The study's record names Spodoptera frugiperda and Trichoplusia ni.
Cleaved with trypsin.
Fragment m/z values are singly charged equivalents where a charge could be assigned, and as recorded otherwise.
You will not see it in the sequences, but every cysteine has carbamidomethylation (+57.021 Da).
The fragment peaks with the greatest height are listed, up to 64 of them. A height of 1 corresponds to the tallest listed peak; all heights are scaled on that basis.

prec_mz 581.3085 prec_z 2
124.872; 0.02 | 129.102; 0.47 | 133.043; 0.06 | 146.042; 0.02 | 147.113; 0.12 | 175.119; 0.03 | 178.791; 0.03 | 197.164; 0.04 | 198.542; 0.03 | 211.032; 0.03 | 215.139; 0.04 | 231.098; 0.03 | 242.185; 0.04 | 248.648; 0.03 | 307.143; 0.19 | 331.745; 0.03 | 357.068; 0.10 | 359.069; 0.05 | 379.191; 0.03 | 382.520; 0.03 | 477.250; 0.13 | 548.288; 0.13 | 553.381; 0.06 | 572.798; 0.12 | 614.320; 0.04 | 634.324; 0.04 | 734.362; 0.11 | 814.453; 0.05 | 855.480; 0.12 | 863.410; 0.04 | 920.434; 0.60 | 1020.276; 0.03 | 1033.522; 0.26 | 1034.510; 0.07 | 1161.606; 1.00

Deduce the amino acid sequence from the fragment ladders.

With m/z 581.3085 and charge 2+, the precursor has a neutral mass of 1160.602 Da.

We read the y series from the C-terminus, starting from water plus a proton (19.018):
y1 147.113: +128.095 = K
y2 307.143: +160.030 = C(+57.02)
y4 477.250: +170.107 = a gap, perhaps A + V, or G + L/I
y5 548.288: +71.038 = A
y6 734.362: +186.074 = W
y7 863.410: +129.048 = E
y8 920.434: +57.024 = G
y9 1033.522: +113.088 = L/I
Last y -> MH+ (whole peptide): 128.09 = K

b series read N-terminus first; origin at a proton (1.007):
b2 242.185: +241.178 = a gap, perhaps K + L/I
b ion 614.320: +372.135 = a gap that this step does not resolve
b ion 855.480: +241.160 = a gap, perhaps K + L/I, or L/I + Q
Delta (MH+ - H2O - last b): 288.12 = a gap, perhaps C(+57.02) + K

What the steps support is KLGEWA{170.107}CK; they leave the rest open. Each L may be isoleucine.

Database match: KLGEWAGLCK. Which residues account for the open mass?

Gap 170.107 -> GL (170.106)
Its calculated mass is 1160.601 Da, and the precursor gives 1160.602.

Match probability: 0.99
Ions assigned:
y1: 147.113
y2: 307.143
y4: 477.250
y5: 548.288
y6: 734.362
y7: 863.410
y8: 920.434
y9: 1033.522
b2: 242.185
b5: 614.320
b8: 855.480
y1-H2O: 129.102
prec-NH3++: 572.798
prec: 1161.606
imm(C(cam)): 133.043